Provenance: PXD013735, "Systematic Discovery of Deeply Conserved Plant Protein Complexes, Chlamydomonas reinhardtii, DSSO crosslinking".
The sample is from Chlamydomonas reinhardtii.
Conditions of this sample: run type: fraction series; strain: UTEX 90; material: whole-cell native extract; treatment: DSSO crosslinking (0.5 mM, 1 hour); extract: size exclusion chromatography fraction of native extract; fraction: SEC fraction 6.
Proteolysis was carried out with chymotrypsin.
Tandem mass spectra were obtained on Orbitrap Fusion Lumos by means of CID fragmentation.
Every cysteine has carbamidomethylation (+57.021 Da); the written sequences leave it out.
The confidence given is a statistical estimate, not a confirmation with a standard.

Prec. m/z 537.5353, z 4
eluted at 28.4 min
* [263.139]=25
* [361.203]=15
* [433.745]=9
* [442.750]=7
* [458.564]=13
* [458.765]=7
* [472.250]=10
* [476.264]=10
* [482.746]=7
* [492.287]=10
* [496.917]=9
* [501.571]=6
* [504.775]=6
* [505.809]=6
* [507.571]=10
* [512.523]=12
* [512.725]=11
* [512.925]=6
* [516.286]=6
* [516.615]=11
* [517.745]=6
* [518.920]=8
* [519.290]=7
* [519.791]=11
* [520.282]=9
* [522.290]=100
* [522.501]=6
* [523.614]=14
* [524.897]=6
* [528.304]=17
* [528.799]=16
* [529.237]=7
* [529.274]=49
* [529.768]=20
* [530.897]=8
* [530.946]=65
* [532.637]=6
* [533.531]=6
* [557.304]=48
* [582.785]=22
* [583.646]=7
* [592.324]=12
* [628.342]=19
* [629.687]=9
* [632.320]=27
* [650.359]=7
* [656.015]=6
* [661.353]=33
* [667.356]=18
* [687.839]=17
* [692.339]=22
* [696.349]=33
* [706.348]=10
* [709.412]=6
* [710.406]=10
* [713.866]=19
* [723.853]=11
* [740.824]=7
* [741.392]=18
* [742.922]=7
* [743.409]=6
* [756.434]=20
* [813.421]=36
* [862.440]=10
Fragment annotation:
- y5, 650.359
- y6^2 +A, 361.203
- y8^2 +QD, 482.746
- y10^2 +AE, 582.785
- y11^2 +V, 632.320
- y12^2 +Q, 696.349
- y14^3 +AK, 530.946
- b5, 557.304
- b6 +A, 628.342
- b7 +K, 756.434
- b8^2 +Q, 442.750
- b9^2 +V, 492.287
- b11^2 +AE, 592.324
- b13^2 +QD, 713.866
- b18^3, 661.353
- y12-NH3^2, 687.839
- b8-H2O^2, 433.745
- b10-NH3^2, 519.290
Rank 1: TRAVEAKQVAEQDAERAKF
Estimated probability: 99%
Next best: n/a
Calculated mass: 2146.1131 Da
Matched intensity: 38%
Bond coverage: 9 of 18
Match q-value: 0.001
Protein: Prohibitin (CHLRE_12g519350v5, A8J633)
Residues: 188-206